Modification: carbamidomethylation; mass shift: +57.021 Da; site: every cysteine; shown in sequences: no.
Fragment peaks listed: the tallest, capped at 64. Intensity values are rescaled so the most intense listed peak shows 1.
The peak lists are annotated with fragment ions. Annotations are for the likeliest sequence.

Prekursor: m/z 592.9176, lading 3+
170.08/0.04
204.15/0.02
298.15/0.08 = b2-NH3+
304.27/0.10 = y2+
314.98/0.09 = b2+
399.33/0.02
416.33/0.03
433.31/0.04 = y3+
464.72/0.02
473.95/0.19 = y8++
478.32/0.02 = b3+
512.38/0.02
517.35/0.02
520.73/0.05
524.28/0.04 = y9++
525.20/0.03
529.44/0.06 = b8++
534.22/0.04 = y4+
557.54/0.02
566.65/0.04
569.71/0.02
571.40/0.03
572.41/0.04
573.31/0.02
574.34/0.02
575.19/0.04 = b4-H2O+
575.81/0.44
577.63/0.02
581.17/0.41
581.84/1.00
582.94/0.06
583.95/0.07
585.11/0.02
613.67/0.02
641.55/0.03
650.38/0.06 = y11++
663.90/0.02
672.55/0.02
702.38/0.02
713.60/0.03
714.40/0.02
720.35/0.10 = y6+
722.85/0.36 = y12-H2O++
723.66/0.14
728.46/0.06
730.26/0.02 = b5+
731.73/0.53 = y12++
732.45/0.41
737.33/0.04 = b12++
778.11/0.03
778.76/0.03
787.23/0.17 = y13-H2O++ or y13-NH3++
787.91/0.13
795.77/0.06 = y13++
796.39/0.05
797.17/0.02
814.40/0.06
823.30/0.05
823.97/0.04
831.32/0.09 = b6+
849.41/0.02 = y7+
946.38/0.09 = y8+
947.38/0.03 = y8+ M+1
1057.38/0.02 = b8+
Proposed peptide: WQYDHTPEEGTEER
Estimated confidence: high
Modifications: none | Elemental formula: C76H105N21O29 | Calculated monoisotopic mass: 1775.7387 Da | Precursor error: -4.3 ppm | Explained intensity: 39% | Measured neutral mass: 1775.731 Da | Stretches of unproven order: D4-H5, E9-G10, E13-R14

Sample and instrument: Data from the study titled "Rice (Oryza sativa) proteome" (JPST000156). Biological source: Oryza sativa. Sample details: material: undifferentiated cultured cells; extract: tryptic digest; fraction: IEF fraction 1. The protease used was trypsin. The data come from LTQ Orbitrap. Low-resolution MS/MS; allow 0.5 m/z on fragment masses.